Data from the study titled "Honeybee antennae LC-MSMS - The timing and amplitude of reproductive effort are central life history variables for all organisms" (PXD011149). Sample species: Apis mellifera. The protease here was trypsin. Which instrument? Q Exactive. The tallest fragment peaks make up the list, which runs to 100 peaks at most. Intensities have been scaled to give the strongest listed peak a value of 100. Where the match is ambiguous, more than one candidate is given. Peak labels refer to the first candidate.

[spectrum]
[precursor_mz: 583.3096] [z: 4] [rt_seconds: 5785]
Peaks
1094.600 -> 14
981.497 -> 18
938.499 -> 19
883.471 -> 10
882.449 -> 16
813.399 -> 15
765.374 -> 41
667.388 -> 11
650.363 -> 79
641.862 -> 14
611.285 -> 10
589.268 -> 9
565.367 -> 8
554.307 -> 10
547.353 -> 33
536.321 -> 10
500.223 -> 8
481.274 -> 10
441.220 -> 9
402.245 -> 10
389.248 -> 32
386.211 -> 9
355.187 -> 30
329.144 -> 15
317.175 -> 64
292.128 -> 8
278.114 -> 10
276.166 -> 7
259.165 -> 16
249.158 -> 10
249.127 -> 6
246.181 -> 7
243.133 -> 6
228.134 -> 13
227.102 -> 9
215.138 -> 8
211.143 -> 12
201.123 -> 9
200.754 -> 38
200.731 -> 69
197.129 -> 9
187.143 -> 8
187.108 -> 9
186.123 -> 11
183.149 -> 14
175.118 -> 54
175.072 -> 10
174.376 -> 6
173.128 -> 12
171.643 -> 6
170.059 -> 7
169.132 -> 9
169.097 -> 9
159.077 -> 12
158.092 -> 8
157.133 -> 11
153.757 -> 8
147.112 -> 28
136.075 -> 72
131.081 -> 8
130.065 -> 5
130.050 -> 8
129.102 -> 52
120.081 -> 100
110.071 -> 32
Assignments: 175.118 (y1), 276.166 (y2), 389.248 (y3), 536.321 (y4), 650.363 (y6), 765.374 (y7), 329.144 (b3), 882.449 (b8), 981.497 (b9), 1094.600 (b10), 158.092 (y1-NH3), 186.123 (y3-H2O^2), 317.175 (y6-NH3^2), 187.108 (a2), 173.128 (internal-IS-CO), 175.072 (internal-SS), 183.149 (internal-LP-CO), 187.143 (internal-LT-CO), 197.129 (internal-LT-H2O), 201.123 (internal-IS), 211.143 (internal-LP), 215.138 (internal-LT), 441.220 (internal-FGHV), 110.071 (immonium H), 120.081 (immonium F)
Possible peptides:
1) VDNVIFGHVLPISSSDGGFLTR, 90%
Modifications: none
Error: +1.1 ppm
Explained intensity: 48%
Backbone bonds with an ion: 10 of 21
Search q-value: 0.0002
Protein match: 3-ketoacyl-CoA thiolase, mitochondrial (408291, A0A7M7R2I6)
Residues: 52-73
Protein's organism: Apis mellifera
Precursor neutral mass: 2329.209 Da